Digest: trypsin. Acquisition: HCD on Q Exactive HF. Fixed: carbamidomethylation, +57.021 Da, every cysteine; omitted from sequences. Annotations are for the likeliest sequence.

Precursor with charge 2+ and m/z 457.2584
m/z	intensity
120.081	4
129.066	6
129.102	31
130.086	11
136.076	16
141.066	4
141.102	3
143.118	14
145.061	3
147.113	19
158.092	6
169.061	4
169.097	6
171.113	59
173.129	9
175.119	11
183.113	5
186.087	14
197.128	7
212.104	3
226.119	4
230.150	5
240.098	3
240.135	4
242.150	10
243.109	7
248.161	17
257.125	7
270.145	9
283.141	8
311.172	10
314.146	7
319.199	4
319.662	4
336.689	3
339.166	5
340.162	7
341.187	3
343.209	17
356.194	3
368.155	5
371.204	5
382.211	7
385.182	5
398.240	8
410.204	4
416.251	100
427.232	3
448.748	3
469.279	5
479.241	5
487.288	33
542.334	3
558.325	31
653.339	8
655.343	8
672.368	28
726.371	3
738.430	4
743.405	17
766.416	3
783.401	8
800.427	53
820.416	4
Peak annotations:
mz,ion
147.113,y1
248.161,y2
319.199,y3
416.251,y4
487.288,y5
558.325,y6
672.368,y7
336.689,y7^2
743.405,y8
800.427,y9
171.113,b2
242.150,b3
356.194,b4
427.232,b5
129.102,y1-H2O
130.086,y1-NH3
230.150,y2-H2O
398.240,y4-H2O
469.279,y5-H2O
655.343,y7-NH3
783.401,y9-NH3
339.166,b4-NH3
410.204,b5-NH3
143.118,a2
448.748,parent-NH3^2
129.066,internal-GA
141.102,internal-AP-CO
158.092,internal-AN-CO
169.097,internal-AP
186.087,internal-AN
240.135,internal-AAP
243.109,internal-GAN
257.125,internal-ANA
270.145,internal-PAT
311.172,internal-AAPA
314.146,internal-GANA
Matches:
1) LGANAAPATK, very strong
Matched intensity: 77% | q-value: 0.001